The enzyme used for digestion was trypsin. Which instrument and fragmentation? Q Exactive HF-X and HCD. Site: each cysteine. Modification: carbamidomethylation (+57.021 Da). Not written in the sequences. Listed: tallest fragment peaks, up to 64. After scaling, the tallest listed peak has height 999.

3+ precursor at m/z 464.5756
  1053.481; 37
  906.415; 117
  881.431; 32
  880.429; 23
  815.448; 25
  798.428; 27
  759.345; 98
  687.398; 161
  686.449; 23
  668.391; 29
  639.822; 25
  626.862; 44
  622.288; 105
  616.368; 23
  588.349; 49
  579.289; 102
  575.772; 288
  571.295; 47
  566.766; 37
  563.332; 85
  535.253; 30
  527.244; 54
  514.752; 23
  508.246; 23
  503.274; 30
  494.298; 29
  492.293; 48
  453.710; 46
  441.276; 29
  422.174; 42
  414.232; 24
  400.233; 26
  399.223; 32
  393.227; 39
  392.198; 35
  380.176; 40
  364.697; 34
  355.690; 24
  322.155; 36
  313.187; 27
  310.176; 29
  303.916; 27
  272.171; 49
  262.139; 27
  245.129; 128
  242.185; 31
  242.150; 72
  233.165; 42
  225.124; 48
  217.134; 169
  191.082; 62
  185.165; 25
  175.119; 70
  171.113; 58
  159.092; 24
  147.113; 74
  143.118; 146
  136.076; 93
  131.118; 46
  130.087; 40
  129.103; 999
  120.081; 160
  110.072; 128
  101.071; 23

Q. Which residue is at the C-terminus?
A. K, lysine.

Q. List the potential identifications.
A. IKPFFHSLCDK
Estimated probability: 0.99

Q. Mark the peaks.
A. 110.072 [H immonium], 120.081 [F immonium], 129.103 [y1-H2O+], 130.087 [y1-NH3+], 147.113 [y1+], 242.185 [b2+], 262.139 [y2+], 380.176 [y6++], 392.198 [int. PFF], 422.174 [y3+], 453.710 [y7++], 527.244 [y8++], 535.253 [y4+], 566.766 [y9-H2O++], 575.772 [y9++], 622.288 [y5+], 639.822 [y10++], 759.345 [y6+], 906.415 [y7+], 1053.481 [y8+]

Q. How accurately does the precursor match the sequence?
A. The deviation from the calculated m/z of 464.5762 is -1.3 ppm.